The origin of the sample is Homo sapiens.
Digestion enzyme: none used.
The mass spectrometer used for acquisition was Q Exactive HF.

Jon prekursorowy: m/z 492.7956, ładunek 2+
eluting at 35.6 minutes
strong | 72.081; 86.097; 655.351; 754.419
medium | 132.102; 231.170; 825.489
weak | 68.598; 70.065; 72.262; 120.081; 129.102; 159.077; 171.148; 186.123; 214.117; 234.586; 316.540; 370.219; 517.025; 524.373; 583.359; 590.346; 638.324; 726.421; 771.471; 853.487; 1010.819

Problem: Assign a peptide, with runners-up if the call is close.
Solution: NVRIGDVVL [0.99]

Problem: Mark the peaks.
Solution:
m/z 72.081: Imm-V
m/z 86.097: Imm-L/I
m/z 132.102: y(1)
m/z 186.123: a(2)
m/z 214.117: b(2)
m/z 231.170: y(2)
m/z 370.219: b(3)
m/z 638.324: b(6)-NH3
m/z 655.351: b(6)
m/z 726.421: a(7)
m/z 754.419: b(7)
m/z 771.471: y(7)
m/z 825.489: a(8)
m/z 853.487: b(8)

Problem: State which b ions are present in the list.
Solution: b2, b3, b6, b7 and b8.

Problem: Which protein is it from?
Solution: PDZ and LIM domain protein 5 (PDLIM5, Q96HC4), residues 43 to 51.